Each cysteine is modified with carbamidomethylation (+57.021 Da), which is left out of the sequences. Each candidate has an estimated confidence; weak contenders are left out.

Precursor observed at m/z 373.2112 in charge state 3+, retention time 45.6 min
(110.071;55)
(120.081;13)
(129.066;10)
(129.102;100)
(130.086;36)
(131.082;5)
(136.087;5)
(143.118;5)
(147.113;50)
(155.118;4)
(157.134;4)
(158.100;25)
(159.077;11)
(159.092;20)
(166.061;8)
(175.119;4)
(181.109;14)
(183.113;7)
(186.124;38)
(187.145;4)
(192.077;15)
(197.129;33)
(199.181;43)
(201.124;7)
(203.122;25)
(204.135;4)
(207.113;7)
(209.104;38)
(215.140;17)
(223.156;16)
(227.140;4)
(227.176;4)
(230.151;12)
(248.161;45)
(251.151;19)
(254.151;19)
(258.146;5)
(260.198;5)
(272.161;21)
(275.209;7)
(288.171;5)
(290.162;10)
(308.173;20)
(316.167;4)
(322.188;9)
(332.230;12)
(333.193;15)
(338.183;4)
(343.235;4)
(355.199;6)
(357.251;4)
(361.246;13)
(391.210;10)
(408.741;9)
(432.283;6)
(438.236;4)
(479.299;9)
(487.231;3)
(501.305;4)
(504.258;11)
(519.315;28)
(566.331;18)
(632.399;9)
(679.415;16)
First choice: MVAHLSFGKK [99%]
PTMs: none
Molecular formula: C51H84N14O12S
Error: +0.3 ppm
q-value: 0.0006
From protein: Formiminotransferase-cyclodeaminase (HMPREF0397_0587, D5RBK2)
Location: 41-50
Neutral mass: 1116.612 Da
Order not shown by the fragments: M1-A3
Annotated peaks: 129.10 is y1-H2O; 110.07 is Imm-H; 147.11 is y1; 130.09 is y1-NH3; 203.12 is a2; 308.17 is VAH internal; 566.33 is y5; 679.42 is y6; 333.19 is FGK internal; 120.08 is Imm-F; 332.23 is y3; 322.19 is AHL internal; 479.30 is y4; 408.74 is y7++; 275.21 is y2; 338.18 is HLS internal

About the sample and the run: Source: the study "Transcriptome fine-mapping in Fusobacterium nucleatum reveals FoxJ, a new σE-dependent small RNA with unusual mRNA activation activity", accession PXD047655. Sample: Fusobacterium nucleatum subsp. nucleatum ATCC 23726. The sample: strain: ATCC 23726; material: cells; genome: NZ_CP028109.1. The enzyme used for digestion was trypsin. Instrument: Orbitrap Fusion (fragmentation by HCD).